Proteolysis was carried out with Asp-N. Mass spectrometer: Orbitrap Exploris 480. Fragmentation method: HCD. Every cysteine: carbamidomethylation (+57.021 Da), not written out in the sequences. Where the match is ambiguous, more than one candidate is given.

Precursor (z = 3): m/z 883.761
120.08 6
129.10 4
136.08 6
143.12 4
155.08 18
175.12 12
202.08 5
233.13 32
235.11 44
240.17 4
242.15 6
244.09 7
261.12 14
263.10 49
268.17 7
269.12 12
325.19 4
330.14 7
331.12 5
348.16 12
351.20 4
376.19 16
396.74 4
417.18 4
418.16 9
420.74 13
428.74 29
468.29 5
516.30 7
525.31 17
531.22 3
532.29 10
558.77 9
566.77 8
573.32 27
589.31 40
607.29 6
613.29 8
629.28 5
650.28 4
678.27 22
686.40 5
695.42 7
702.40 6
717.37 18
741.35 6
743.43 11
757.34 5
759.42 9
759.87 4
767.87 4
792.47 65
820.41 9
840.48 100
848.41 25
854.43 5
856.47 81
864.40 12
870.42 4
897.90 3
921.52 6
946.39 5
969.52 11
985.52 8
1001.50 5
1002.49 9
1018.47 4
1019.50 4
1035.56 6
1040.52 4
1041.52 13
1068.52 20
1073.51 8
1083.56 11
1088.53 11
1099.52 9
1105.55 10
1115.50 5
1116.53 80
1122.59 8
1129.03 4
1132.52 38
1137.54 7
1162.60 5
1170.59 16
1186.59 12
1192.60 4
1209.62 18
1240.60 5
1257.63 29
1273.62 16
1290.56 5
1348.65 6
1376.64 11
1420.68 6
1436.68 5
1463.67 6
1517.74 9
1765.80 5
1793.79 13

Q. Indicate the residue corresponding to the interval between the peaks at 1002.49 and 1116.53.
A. For a gap of 114.04, the match is asparagine (N), with residue mass 114.04.

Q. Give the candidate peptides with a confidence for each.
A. DFLQGRMPGNPYSSNEPGIGPLM(ox)R, 90% / DFLQGRM(ox)PGNPYSSNEPGIGPLMR, 5%
These differ only in where the modification sits.

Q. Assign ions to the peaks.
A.
y1: 175.12
y4: 532.29
y5: 589.31
y6: 702.40
y7: 759.42
y8: 856.47
y8++: 428.74
y9: 985.52
y11: 1186.59
y12: 1273.62
y13: 1436.68
y20++: 1073.51
y21++: 1137.54
b2: 263.10
b3: 376.19
b6: 717.37
b7: 848.41
b9: 1002.49
b10: 1116.53
b10++: 558.77
b11++: 607.29
b12: 1376.64
b13: 1463.67
b16: 1793.79
y4-CH4SO: 468.29
y5-CH4SO: 525.31
y7-CH4SO: 695.42
y8-CH4SO: 792.47
y8-CH4SO++: 396.74
y9-CH4SO: 921.52
y10-CH4SO: 1035.56
y11-CH4SO: 1122.59
y12-CH4SO: 1209.62
y20-CH4SO++: 1041.52
y21-CH4SO++: 1105.55
y21-NH3++: 1129.03
a2: 235.11
a7: 820.41
a10: 1088.53
a12: 1348.65
a16: 1765.80
int. PG: 155.08
int. SN: 202.08
int. PY-CO: 233.13
int. LQ: 242.15
int. NE: 244.09
int. PY: 261.12
int. PGI: 268.17
int. PGN: 269.12
int. PGIG: 325.19
int. PYS-H2O: 330.14
int. SNE: 331.12
int. PYS: 348.16
int. SSNE: 418.16
int. PYSSNE: 678.27
Imm-F: 120.08
Imm-Y: 136.08

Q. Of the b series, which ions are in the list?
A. b2, b3, b6, b7, b9, b10, b11, b12, b13 and b16.

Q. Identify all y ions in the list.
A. y1, y4, y5, y6, y7, y8, y9, y11, y12, y13, y20 and y21.